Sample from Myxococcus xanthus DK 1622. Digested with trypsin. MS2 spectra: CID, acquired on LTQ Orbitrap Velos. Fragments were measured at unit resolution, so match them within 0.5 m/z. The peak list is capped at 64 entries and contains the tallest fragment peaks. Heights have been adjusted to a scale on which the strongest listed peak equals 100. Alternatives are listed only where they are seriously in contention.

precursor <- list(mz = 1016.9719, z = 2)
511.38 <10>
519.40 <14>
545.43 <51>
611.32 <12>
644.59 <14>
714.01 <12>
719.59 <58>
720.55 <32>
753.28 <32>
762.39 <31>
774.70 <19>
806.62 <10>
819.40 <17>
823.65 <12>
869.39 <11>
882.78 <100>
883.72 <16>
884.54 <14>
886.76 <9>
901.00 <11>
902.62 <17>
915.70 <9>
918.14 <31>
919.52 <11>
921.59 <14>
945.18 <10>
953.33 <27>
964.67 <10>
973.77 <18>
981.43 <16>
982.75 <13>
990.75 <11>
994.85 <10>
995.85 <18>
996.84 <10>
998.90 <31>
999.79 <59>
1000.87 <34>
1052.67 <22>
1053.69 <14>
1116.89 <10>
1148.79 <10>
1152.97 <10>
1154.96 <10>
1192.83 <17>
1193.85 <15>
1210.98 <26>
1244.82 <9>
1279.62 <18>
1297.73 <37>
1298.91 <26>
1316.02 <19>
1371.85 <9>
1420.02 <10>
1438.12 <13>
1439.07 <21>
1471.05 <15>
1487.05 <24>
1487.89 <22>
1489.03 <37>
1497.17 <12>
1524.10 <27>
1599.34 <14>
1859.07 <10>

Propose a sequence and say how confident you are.
  (pyro)-QGLDNPQSGTGLYAETGWR	0.99

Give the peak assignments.
519.40: y4; 719.59: y6 +AE; 882.78: y7 +Y; 995.85: y8 +L; 1052.67: y9 +G; 1210.98: y11 +GT; 1297.73: y12 +S; 511.38: b5; 823.65: b8 +PQS; 1859.07: b18; 1192.83: y11-H2O; 753.28: y14-H2O++; 806.62: b8-NH3; 964.67: b10-NH3; 720.55: y6 M+1; 883.72: y7 M+1; 996.84: y8 M+1; 1053.69: y9 M+1; 1193.85: y11-H2O M+1; 1298.91: y12 M+1

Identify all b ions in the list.
b5, b8 and b18.

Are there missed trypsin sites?
There are none.

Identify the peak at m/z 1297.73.
The peak at m/z 1297.73 belongs to y12, i.e. the last 12 residues (SGTGLYAETGWR), charge 1+.

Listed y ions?
y4, y6, y7, y8, y9, y11 and y12.